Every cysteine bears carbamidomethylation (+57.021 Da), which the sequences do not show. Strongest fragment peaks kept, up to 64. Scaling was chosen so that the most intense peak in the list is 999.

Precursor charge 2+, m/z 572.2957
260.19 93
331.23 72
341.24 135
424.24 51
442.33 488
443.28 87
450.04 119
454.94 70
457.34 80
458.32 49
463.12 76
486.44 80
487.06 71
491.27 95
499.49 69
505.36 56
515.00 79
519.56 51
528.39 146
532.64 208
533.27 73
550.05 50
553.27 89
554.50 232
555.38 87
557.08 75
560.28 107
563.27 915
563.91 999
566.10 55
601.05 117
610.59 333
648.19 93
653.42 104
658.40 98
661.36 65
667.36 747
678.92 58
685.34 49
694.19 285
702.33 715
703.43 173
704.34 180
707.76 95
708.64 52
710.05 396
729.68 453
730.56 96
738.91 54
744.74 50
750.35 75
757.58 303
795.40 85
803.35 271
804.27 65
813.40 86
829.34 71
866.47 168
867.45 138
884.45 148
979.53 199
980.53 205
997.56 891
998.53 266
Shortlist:
1. ILNTPNCALQ (very high, 99%)
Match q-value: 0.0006
Observed mass: 1142.577 Da
Termini: one end was not made by the enzyme
Annotated peaks: 260.19 [y2] | 331.23 [y3] | 341.24 [b3] | 424.24 [b4-H2O] | 442.33 [b4] | 443.28 [b4 13C] | 491.27 [y4] | 563.27 [p-H2O++] | 653.42 [b6] | 685.34 [y6-NH3] | 702.33 [y6] | 703.43 [y6 13C] | 795.40 [b7-H2O] | 803.35 [y7] | 804.27 [y7 13C] | 813.40 [b7] | 866.47 [b8-H2O] | 884.45 [b8] | 979.53 [b9-H2O] | 980.53 [b9-NH3] | 997.56 [b9] | 998.53 [b9 13C]

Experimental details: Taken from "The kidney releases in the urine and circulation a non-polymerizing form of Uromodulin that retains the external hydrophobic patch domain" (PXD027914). Derived from Homo sapiens. Sample conditions: method: Orbitrap Fusion Lumos, trypsin digest, CID. The protein sample was treated with trypsin for digestion. Method used for fragmentation: CID. MS2 resolution: low (0.5 m/z tolerance).